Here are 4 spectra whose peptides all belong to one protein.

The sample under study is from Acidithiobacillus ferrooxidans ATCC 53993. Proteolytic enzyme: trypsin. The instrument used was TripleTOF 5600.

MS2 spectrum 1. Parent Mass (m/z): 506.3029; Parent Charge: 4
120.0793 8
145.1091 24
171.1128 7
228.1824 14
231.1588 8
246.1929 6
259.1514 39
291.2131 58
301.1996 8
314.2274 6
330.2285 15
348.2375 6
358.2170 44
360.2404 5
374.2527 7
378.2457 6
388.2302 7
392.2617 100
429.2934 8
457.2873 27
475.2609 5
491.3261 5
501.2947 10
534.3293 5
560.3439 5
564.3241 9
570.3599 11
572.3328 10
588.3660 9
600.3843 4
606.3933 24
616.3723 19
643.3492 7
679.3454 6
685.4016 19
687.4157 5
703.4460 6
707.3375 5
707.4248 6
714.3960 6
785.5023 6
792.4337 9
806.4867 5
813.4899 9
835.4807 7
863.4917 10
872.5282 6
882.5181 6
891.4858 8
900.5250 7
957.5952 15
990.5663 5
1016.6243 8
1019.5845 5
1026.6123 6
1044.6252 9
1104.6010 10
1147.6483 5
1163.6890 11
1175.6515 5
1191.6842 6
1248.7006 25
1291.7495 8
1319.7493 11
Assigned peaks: y1 at 291.21 | y2 at 392.26 | y4 at 606.39 | y5 at 703.45 | y14²⁺ at 882.52 | b1 at 259.15 | b2 at 358.22 | b3 at 457.29 | b5 at 685.40 | b6 at 957.60 | b7 at 1044.63 | b8 at 1191.68 | b9 at 1248.70 | b10 at 1319.75 | y2-H2O at 374.25 | y7-H2O at 813.49 | b7-H2O at 1026.61 | a1 at 231.16 | a2 at 330.23 | a3 at 429.29 | a7 at 1016.62 | a10 at 1291.75 | internal-DK[+144.1021] at 388.23 | internal-DK[+144.1021]S at 475.26 | internal-K[+144.1021]SFG at 564.32 | internal-VLDK[+144.1021] at 600.38 | Imm-F at 120.08 | tag ion at 145.11
Interpretation: [+144.1021]-NVVLDK[+144.1021]SFGAPTITK[+144.1021] - firm

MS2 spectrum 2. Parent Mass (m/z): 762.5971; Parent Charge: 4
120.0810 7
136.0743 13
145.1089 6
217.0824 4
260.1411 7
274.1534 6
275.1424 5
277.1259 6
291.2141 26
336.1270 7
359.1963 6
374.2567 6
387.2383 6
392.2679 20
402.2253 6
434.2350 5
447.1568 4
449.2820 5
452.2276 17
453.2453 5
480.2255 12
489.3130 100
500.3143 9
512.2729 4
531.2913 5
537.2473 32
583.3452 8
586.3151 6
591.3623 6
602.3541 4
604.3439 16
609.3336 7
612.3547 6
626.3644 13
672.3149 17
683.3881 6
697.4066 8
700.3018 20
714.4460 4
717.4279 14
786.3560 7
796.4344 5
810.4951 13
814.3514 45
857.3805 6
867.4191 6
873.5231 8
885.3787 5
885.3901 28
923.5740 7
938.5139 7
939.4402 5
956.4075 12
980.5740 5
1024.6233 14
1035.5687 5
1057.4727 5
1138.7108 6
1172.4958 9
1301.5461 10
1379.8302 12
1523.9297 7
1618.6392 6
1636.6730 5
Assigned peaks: y1 at 291.21 | y2 at 392.27 | y3 at 489.31 | y4 at 604.34 | y5 at 717.43 | y7 at 873.52 | b1 at 260.14 | b3 at 480.23 | b4 at 537.25 | b5 at 700.30 | b6 at 814.35 | b7 at 885.39 | b8 at 956.41 | b9 at 1057.47 | b10 at 1172.50 | b11 at 1301.55 | b14 at 1636.67 | y2-H2O at 374.26 | b14-H2O at 1618.64 | a3 at 452.23 | a5 at 672.31 | a6 at 786.36 | internal-TD at 217.08 | Imm-F at 120.08 | Imm-Y at 136.07 | tag ion at 145.11
Interpretation: [+144.1021]-DGYGYNAATDEYGDMFEMGVIDPTK[+144.1021] - firm

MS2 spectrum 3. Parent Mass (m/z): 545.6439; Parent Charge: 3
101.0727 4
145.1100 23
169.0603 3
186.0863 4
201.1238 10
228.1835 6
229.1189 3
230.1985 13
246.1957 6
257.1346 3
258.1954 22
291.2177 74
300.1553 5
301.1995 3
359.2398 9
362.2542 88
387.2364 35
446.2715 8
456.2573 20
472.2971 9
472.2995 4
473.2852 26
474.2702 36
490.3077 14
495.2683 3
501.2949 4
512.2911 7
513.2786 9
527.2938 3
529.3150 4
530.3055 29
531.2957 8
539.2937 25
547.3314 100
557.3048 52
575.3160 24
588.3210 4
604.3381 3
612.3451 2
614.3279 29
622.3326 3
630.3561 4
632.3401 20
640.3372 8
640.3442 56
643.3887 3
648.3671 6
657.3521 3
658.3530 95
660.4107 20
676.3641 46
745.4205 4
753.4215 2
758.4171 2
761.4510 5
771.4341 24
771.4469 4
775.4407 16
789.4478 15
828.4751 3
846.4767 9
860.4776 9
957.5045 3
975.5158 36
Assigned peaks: y1 at 291.22 | y2 at 362.25 | y3 at 490.31 | y4 at 547.33 | y5 at 660.41 | y6 at 775.44 | y7 at 846.48 | b1 at 258.20 | b2 at 387.24 | b3 at 474.27 | b4 at 575.32 | b5 at 676.36 | b6 at 789.45 | b7 at 860.48 | b8 at 975.52 | y3-H2O at 472.30 | y3-NH3 at 473.29 | y4-NH3 at 530.31 | y5-NH3 at 643.39 | y6-NH3 at 758.42 | y7-H2O at 828.48 | b3-H2O at 456.26 | b4-H2O at 557.30 | b5-H2O at 658.35 | b6-H2O at 771.43 | b8-H2O at 957.50 | a1 at 230.20 | a2 at 359.24 | a3 at 446.27 | a5 at 648.37 | a6 at 761.45 | internal-GQ at 186.09 | internal-DL-CO at 201.12 | internal-DL at 229.12 | internal-LAD at 300.16 | tag ion at 145.11
Interpretation: [+144.1021]-LESTTLADLGQAK[+144.1021] - firm

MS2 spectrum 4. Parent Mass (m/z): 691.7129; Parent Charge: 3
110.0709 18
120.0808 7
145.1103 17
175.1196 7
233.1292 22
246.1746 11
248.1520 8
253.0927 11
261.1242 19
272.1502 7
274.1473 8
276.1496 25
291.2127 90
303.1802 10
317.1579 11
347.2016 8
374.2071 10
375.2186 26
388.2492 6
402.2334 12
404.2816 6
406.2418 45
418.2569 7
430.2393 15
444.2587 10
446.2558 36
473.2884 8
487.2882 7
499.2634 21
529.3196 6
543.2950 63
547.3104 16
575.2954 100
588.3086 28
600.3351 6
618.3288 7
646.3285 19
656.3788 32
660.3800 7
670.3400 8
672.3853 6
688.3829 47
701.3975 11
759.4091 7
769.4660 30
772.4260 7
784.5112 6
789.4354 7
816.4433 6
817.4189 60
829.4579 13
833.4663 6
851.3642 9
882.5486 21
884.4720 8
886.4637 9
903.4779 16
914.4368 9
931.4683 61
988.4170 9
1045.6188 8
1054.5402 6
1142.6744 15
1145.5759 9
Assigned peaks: y1 at 291.21 | y2 at 406.24 | y3 at 543.30 | y3²⁺ at 272.15 | y4 at 656.38 | y5 at 769.47 | y6 at 882.55 | y7 at 1045.62 | y8 at 1142.67 | b1 at 276.15 | b2 at 375.22 | b3 at 446.26 | b4 at 575.30 | b5 at 688.38 | b6 at 817.42 | b7 at 931.47 | b7-NH3 at 914.44 | a1 at 248.15 | a3 at 418.26 | internal-PY-CO at 233.13 | internal-HD at 253.09 | internal-PY at 261.12 | internal-PYI at 374.21 | internal-PYIL at 487.29 | Imm-H at 110.07 | tag ion at 145.11
Interpretation: [+144.1021]-MVAELENPYILLHDK[+144.1021] - firm

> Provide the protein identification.
Chaperonin GroEL (groEL, B5EN19).

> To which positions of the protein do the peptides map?
NVVLDKSFGAPTITK (37-51), MVAELENPYILLHDK (211-225), LESTTLADLGQAK (309-321), DGYGYNAATDEYGDMFEMGVIDPTK (474-498).

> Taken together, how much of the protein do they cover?
12% coverage, from 68 of 551 residues.